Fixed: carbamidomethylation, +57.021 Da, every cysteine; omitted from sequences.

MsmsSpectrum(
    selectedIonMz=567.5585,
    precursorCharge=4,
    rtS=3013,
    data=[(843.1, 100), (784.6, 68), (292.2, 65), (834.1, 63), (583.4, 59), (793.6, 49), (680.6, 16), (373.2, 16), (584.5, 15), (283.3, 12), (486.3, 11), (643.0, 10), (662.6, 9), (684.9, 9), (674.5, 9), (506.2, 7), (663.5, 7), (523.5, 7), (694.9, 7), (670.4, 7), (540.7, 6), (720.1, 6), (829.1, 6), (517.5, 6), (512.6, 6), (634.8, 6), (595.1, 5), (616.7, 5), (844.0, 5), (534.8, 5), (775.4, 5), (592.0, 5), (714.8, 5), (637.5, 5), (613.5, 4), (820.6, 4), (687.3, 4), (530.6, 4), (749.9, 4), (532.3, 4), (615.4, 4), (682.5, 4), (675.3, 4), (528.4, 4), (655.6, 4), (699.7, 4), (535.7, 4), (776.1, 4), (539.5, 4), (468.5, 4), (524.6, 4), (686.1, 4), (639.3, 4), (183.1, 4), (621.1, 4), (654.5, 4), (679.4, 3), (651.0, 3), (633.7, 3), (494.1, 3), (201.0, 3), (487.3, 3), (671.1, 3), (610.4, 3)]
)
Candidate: DLLAEQQPHHLTTTVPLTPR - 90%
Modified residues: none | Elemental formula: C100H163N29O31 | Intensity explained: 67% | Bond coverage: 7 of 19 | Organism: Mus musculus | Observed mass: 2266.205 Da | Residues the ladder does not order: D1-L2, A4-Q6, Q7-T14, T18-R20
What each peak is: 843.1 (b15++), 784.6 (b14-H2O++), 292.2 (y5++), 834.1 (b15-H2O++), 583.4 (y5), 793.6 (b14++), 680.6 (y18+++), 373.2 (y3), 584.5 (y5 isotope), 486.3 (y4), 643.0 (y17+++), 674.5 (y18-H2O+++), 670.4 (b6), 682.5 (y6), 487.3 (y4 isotope)

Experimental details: The study's record names Mus musculus and Rattus norvegicus. Experimental condition: material: brain membrane fraction; treatment: affinity purification with anti-NRX3; method: Orbitrap Elite, CID top10. Digestion protease: trypsin. Fragment m/z values are accurate only to about 0.5.